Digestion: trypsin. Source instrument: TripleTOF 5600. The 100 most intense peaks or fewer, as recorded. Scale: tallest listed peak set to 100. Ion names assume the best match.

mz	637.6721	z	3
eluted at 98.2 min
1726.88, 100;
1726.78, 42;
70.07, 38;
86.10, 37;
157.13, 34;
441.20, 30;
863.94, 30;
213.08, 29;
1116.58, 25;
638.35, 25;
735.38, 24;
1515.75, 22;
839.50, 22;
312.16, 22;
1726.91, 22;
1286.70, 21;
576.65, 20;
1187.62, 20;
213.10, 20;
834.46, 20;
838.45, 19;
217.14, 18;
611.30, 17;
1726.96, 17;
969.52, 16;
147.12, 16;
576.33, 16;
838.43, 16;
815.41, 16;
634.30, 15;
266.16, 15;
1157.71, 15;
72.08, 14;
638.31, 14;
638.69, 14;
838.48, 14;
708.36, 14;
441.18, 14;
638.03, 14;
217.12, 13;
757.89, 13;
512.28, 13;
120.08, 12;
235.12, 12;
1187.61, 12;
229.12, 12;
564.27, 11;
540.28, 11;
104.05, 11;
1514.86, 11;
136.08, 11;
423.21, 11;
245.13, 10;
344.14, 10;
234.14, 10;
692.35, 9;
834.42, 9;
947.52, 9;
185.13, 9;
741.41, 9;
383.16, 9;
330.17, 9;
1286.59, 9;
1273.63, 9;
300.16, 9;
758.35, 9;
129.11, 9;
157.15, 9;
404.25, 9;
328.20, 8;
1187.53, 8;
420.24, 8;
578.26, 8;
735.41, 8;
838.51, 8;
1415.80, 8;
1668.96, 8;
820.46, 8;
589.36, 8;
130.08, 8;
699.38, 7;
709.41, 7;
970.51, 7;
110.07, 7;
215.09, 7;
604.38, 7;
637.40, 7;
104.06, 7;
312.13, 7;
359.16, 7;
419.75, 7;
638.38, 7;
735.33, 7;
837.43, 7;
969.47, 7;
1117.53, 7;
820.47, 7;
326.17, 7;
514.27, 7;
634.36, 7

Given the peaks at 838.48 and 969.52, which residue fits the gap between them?
That is a gap of 131.04, so it matches methionine (M) (residue mass 131.04).

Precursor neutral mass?
Computed: 1909.994 Da. Method: (m/z − 1.00728) × 3.

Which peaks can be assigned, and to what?
y_5: 604.38
y_6: 741.41
y_7: 838.48
y_7^2: 419.75
y_8: 969.52
y_9: 1116.58
y_10: 1187.62
y_11: 1286.70
y_12^2: 708.36
y_13: 1514.86
y_13^2: 757.89
y_14^2: 815.41
y_15: 1726.88
y_15^2: 863.94
b_2: 185.13
y_1-NH3: 130.08
y_7-H2O: 820.47
y_12-H2O^2: 699.38
a_2: 157.13
internal-PDV: 312.16
internal-LPD: 326.17
internal-SEL: 330.17
internal-DVE: 344.14
internal-PHSEL: 564.27
internal-PDVEVA: 611.30
Imm-P: 70.07
Imm-V: 72.08
Imm-L/I: 86.10
Imm-M: 104.05
Imm-H: 110.07
Imm-F: 120.08
y_8 iso1: 970.51

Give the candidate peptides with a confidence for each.
ALPDVEVAFMPHSELKK - 99%

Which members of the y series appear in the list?
y5, y6, y7, y8, y9, y10, y11, y12, y13, y14 and y15.

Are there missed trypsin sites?
1 altogether: after K16.

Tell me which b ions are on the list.
b2.

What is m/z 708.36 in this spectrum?
The annotation at m/z 708.36 is y_12^2, which stands for the last 12 residues (EVAFMPHSELKK), charge 2+.